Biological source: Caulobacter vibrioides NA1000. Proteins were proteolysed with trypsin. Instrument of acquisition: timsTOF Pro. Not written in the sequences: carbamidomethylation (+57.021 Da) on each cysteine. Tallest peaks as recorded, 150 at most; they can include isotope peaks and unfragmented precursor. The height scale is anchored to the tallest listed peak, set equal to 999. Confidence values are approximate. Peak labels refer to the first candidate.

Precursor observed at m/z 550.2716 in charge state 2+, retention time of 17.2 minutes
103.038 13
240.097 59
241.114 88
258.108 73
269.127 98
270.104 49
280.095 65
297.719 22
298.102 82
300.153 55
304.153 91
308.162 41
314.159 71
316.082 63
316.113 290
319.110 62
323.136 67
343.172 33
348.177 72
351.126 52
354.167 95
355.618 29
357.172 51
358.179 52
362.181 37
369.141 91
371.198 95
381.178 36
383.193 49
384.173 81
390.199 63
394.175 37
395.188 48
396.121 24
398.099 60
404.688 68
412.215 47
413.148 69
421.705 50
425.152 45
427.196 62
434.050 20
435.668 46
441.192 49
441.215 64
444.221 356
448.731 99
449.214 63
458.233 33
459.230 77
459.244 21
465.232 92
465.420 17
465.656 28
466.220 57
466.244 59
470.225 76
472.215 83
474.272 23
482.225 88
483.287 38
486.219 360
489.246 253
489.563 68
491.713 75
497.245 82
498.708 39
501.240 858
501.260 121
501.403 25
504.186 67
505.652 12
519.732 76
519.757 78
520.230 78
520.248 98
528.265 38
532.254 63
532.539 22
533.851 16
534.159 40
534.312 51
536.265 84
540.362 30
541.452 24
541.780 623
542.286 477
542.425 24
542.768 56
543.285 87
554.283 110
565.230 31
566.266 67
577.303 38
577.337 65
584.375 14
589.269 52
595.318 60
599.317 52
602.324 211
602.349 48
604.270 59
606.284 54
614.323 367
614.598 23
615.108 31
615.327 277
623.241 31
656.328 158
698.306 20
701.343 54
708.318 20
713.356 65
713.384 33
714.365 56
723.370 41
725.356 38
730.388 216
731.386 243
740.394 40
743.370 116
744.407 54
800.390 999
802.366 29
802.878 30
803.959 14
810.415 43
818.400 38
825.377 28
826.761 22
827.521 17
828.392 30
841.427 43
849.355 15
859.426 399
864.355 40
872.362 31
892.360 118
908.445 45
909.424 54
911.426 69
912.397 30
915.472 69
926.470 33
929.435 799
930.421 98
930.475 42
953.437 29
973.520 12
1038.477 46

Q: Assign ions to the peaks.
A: {"298.102": "internal EGE-H2O", "300.153": "b3+", "316.113": "internal EGE", "357.172": "b4+", "383.193": "internal LGPD", "427.196": "y4-NH3+", "444.221": "y4+", "486.219": "b5+", "501.240": "y5+", "614.323": "y6+", "615.327": "y6+ isotope", "656.328": "b7+", "725.356": "y7-H2O+", "743.370": "y7+", "800.390": "y8+", "911.426": "y9-H2O+", "912.397": "y9-NH3+", "929.435": "y9+"}

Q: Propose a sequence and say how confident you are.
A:
1. AVEGELGPDGR (99%)

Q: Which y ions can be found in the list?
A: y4, y5, y6, y7, y8 and y9.

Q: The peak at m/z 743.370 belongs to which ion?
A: m/z 743.370: y7+, the last 7 residues (ELGPDGR), charge 1+.

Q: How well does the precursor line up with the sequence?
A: The error is -1.7 ppm relative to the theoretical m/z of 550.2726.

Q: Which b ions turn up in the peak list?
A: b3, b4, b5 and b7.